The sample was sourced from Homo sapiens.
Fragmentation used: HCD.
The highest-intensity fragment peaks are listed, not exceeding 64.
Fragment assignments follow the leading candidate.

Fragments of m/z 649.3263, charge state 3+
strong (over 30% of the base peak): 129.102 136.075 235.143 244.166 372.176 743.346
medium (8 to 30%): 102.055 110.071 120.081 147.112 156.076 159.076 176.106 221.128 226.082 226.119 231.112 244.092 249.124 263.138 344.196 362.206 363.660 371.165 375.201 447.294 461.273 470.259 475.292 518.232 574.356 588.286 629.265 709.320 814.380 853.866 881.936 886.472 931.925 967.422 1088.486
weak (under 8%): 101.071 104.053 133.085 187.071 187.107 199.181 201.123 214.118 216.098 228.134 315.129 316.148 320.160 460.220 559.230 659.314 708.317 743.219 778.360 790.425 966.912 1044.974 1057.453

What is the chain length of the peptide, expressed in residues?
Residues: 17.

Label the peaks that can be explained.
156.076 = y1 +H | 371.165 = y3 +SQ | 518.232 = y4 +F | 743.346 = y6 +PQ | 372.176 = y6(2+) | 814.380 = y7 +A | 1057.453 = y9 +NE | 249.124 = b2 +FT | 362.206 = b3 +L | 475.292 = b4 +I | 574.356 = b5 +V | 790.425 = b7 +TD | 629.265 = y5-17 | 363.660 = y6-17(2+) | 231.112 = b2-18 | 344.196 = b3-18 | 221.128 = a2 | 447.294 = a4 | 201.123 = int. VT | 214.118 = int. VN | 216.098 = int. SQ | 226.082 = int. NE-18 | 226.119 = int. PQ | 244.092 = int. NE | 315.129 = int. NEA | 316.148 = int. VTD | 460.220 = int. PQFS | 101.071 = immonium Q | 102.055 = immonium E | 110.071 = immonium H | 120.081 = immonium F

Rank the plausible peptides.
FTLIVTDVNEAPQFSQH
Certainty: 99%
Close rivals: none